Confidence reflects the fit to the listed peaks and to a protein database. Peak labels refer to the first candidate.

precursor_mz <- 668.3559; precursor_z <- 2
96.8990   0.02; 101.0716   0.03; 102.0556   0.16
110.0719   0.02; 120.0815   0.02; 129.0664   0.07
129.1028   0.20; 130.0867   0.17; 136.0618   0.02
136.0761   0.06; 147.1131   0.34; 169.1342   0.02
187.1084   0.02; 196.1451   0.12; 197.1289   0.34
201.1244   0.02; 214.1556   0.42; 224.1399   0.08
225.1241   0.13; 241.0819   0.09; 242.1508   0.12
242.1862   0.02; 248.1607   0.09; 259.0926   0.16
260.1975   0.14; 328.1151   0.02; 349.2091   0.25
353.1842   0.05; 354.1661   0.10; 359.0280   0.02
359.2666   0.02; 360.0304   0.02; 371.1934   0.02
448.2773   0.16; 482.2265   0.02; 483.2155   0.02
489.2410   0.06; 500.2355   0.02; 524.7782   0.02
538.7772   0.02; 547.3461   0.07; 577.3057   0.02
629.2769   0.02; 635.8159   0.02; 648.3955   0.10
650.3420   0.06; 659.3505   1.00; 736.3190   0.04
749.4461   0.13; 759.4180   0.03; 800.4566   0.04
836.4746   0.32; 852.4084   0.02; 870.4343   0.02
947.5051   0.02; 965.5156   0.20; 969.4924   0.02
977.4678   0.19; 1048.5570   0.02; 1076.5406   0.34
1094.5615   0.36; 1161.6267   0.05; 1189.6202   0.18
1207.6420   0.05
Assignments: 147.1131 -> y1 +K, 248.1607 -> y2 +T, 349.2091 -> y3 +T, 448.2773 -> y4 +V, 547.3461 -> y5 +V, 648.3955 -> y6 +T, 749.4461 -> y7 +T, 836.4746 -> y8 +S, 965.5156 -> y9 +E, 1094.5615 -> y10 +E, 1207.6420 -> y11 +I, 242.1508 -> b2 +QI, 371.1934 -> b3 +E, 500.2355 -> b4 +E, 129.1028 -> y1-H2O, 130.0867 -> y1-NH3, 947.5051 -> y9-H2O, 1076.5406 -> y10-H2O, 538.7772 -> y10-H2O^2, 224.1399 -> b2-H2O, 225.1241 -> b2-NH3, 353.1842 -> b3-H2O, 354.1661 -> b3-NH3, 482.2265 -> b4-H2O, 969.4924 -> b9-H2O, 101.0716 -> a1, 214.1556 -> a2, 659.3505 -> p-H2O^2, 201.1244 -> internal-TV, 241.0819 -> internal-EE-H2O, 259.0926 -> internal-EE, 102.0556 -> immonium E
Plausible peptides:
1) QIEESTTVVTTK - confident
Molecular formula: C56H98N14O23; Mass error: +3.2 ppm; Matched intensity: 75%; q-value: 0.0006; Source protein: Keratin, type I cytoskeletal 18 (Krt18, P05784); Taxon: Mus musculus

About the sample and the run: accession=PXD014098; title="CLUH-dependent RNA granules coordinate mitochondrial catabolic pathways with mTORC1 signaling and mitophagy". The sample comes from Mus musculus. Conditions of this sample: material: primary hepatocytes; genotype: liver-specific Cluh knockout. The proteins had been digested by trypsin. Spectra were recorded on Q Exactive using HCD fragmentation.